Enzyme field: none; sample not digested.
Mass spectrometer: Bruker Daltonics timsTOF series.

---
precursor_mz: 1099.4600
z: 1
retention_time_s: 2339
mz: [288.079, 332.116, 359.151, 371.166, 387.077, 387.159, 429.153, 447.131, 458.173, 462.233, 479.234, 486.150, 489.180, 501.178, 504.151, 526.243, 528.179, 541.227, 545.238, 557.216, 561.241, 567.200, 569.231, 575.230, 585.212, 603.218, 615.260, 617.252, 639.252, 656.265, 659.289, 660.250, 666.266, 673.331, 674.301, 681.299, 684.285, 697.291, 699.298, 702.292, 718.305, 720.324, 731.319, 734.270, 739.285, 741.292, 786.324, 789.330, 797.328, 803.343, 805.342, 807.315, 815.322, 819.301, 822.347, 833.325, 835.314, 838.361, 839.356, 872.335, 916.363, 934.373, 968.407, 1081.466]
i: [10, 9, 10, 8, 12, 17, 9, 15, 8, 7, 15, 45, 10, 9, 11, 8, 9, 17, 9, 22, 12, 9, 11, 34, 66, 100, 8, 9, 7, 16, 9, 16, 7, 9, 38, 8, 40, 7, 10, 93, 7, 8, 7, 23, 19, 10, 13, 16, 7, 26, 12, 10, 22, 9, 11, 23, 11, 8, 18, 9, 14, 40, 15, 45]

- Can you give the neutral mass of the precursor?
  1098.453 Da, the result of (m/z minus 1.00728) times 1.

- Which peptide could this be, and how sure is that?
  SEDDGVVMTF
Match confidence: 99%
Next best: -

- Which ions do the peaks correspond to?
  - b6, 603.218
- b7, 702.292
- b6-18, 585.212
- b9, 934.373
- a7, 674.301
- a6, 575.230
- b8, 833.325
- b8-18, 815.322
- y4-18, 479.234
- b4, 447.131
- b9-18, 916.363
- a8, 805.342
- b5, 504.151
- internal-DDG, 288.079

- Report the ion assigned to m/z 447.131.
  The ion b4 gives the peak at m/z 447.131; it corresponds to the first 4 residues (SEDD), charge 1+.

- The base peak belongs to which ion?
  The signal at m/z 603.218 corresponds to b6, namely the first 6 residues (SEDDGV), charge 1+.

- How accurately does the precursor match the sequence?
  Computed m/z 1099.4612, giving -1.1 ppm error.

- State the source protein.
  Protein AATF (AATF, Q9NY61), residues 203 to 212.